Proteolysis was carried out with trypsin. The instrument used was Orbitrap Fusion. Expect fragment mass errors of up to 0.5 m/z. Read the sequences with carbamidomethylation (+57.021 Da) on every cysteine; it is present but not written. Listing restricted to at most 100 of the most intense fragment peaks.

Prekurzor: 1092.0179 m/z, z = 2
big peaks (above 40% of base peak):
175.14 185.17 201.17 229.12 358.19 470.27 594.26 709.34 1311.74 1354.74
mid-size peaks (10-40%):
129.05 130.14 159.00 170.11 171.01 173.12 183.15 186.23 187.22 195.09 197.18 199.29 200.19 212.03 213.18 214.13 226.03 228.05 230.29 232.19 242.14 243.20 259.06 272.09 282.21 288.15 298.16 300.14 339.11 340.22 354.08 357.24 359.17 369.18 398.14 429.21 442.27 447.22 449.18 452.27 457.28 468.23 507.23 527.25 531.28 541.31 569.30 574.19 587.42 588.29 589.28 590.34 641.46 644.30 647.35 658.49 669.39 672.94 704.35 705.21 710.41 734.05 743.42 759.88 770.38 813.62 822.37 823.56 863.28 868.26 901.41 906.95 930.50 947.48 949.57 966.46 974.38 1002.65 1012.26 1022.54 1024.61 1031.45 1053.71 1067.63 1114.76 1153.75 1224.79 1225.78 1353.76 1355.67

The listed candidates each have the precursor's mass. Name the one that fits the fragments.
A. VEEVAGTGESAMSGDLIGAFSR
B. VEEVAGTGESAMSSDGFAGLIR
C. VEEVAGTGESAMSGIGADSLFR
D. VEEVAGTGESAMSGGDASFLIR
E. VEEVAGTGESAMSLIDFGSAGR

Candidate E, VEEVAGTGESAMSLIDFGSAGR.

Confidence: 0.99
Peak identities: 175.14 -> y1, 232.19 -> y2, 447.22 -> y5, 594.26 -> y6, 709.34 -> y7, 822.37 -> y8, 1022.54 -> y10, 1311.74 -> y13, 229.12 -> b2, 358.19 -> b3, 457.28 -> b4, 743.42 -> b8, 214.13 -> y2-H2O, 201.17 -> a2, 429.21 -> a4 or y5-H2O, 359.17 -> b3 13C, 710.41 -> y7 13C, 823.56 -> y8 13C